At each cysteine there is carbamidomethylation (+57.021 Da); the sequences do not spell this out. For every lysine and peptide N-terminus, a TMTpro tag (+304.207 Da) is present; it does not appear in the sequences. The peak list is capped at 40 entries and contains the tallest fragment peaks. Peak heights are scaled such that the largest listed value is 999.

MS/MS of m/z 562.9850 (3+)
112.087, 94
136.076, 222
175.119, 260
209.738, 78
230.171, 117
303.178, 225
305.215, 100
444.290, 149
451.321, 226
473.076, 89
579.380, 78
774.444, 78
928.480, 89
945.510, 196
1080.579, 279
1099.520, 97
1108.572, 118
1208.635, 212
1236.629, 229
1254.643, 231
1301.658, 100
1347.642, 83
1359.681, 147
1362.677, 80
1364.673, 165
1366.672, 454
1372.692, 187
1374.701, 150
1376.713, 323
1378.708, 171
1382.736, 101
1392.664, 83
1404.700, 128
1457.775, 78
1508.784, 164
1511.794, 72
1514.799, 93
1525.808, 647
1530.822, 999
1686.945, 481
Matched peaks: 112.087 imm(R-NH3), 136.076 imm(Y), 305.215 intact tag, 451.321 y1, 579.380 y2, 774.444 b4, 928.480 b6-NH3, 945.510 b6, 1080.579 a7, 1108.572 b7, 1208.635 y8-H2O, 1236.629 b8, 1686.945 precursor
Best candidate: RPSEGNYQK - 99%
Mods: only the fixed ones | Formula: C61[13C]14H121N17[15N]4O22 | Precursor error: -0.9 ppm | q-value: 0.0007 | Species: Homo sapiens

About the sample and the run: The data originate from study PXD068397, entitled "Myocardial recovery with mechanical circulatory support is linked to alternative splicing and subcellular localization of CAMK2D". Organism of origin: Homo sapiens. Cleaved with trypsin. Spectra were acquired on Q Exactive HF-X. These are deconvoluted peaks, so an ion of higher charge, the precursor included, can appear at its 1+ m/z.